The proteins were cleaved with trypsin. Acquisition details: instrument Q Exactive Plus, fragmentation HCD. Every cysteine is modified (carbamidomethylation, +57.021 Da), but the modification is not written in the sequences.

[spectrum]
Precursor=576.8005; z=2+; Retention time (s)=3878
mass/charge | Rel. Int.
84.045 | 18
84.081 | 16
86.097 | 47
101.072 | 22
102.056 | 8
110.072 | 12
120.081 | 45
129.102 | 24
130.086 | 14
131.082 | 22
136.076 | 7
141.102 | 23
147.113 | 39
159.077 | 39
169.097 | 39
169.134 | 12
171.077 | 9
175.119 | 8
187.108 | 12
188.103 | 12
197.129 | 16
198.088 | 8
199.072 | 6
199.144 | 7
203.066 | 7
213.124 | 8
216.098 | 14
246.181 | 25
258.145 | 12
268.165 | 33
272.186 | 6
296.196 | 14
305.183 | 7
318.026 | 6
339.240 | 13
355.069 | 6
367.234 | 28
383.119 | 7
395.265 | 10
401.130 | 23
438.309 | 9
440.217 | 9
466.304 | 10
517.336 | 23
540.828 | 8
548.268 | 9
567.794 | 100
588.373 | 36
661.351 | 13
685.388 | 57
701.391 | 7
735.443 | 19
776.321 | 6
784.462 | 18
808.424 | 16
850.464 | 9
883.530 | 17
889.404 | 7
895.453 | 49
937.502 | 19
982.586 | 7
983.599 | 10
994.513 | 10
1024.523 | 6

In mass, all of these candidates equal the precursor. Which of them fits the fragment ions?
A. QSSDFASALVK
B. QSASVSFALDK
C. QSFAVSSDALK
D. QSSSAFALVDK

Choose A, QSSDFASALVK.

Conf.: 99%
Identified fragments: y1 at 147.11, y2 at 246.18, y5 at 517.34, y6 at 588.37, y7 at 735.44, y8 at 850.46, y9 at 937.50, y10 at 1024.52, b2 at 216.10, y1-H2O at 129.10, y1-NH3 at 130.09, b2-H2O at 198.09, b2-NH3 at 199.07, b4-NH3 at 401.13, b8-H2O at 776.32, b9-H2O at 889.40, a1 at 101.07, a2 at 188.10, precursor-H2O^2 at 567.79, AS-CO internal at 131.08, AS internal at 159.08, SD internal at 203.07, Imm-Q-NH3 at 84.05, Imm-K-NH3 at 84.08, Imm-L/I at 86.10, Imm-F at 120.08